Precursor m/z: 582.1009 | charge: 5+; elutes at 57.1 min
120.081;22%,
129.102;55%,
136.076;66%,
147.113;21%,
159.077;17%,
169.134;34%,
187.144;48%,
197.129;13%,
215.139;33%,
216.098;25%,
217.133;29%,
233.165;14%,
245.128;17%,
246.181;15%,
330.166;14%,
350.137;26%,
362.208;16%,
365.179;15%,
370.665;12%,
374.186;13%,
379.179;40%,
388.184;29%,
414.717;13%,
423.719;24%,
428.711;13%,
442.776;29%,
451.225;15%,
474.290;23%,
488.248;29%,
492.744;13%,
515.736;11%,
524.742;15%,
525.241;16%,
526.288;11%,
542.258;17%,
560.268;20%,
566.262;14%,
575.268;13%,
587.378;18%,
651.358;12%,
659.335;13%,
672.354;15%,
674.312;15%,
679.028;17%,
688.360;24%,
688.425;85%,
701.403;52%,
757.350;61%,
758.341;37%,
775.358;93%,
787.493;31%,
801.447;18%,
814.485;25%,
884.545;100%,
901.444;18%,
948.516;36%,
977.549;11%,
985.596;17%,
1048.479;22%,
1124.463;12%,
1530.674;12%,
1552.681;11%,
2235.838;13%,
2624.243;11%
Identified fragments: 147.113 y1 +K; 246.181 y2 +V; 474.290 y4 +DL; 587.378 y5 +I; 688.425 y6 +T; 787.493 y7 +V; 884.545 y8 +P; 442.776 y8 2+; 985.596 y9 +T; 688.360 y12 2+ +NEM[Oxidation]; 216.098 b2 +SQ; 560.268 b5 +KTD; 674.312 b6 +N; 775.358 b7 +T; 388.184 b7 2+; 129.102 y1-H2O; 542.258 b5-H2O; 757.350 b7-H2O; 379.179 b7-H2O 2+; 428.711 b8-H2O 2+; 169.134 internal VP-CO; 187.144 internal TI-CO; 197.129 internal VP; 215.139 internal TI; 217.133 internal PF-CO; 245.128 internal PF; 330.166 internal TID; 526.288 internal PVTID; 120.081 immonium F
Potential peptides:
- SQKTDNTVPFKTPSNEM[Oxidation]TPVTIDLVK - 0.99
Elemental formula: C126H208N32O44S
Precursor mass error: -2.1 ppm
Cleavages seen: 13 of 25
Protein's organism: Homo sapiens

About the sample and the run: Sample source (organism): Homo sapiens. Sample details: strain: HEK293T; material: cells; extract: in-gel tryptic digest of gel slices. Proteins were digested with trypsin. Instrument = Orbitrap Fusion; fragmentation = HCD.